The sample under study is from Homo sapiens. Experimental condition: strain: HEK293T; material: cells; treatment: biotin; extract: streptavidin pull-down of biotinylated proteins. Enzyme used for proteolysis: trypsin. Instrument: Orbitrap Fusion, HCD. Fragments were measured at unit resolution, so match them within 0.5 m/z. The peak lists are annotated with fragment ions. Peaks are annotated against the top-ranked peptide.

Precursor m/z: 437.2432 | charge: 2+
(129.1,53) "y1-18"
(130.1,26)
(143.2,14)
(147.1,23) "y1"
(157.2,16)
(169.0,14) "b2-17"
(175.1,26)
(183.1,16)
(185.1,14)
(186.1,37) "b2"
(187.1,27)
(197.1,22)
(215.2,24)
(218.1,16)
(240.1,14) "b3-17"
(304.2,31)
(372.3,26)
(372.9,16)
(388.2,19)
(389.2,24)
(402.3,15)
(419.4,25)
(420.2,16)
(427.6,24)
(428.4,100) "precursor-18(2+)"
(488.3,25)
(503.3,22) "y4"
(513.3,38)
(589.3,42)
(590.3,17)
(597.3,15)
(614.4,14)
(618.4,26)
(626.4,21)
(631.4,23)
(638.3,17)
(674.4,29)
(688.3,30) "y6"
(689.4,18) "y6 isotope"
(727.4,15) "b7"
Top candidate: KGANINEK - likely, 65%; NQQTAIAK - unlikely, 10%
Measured neutral mass: 872.472 Da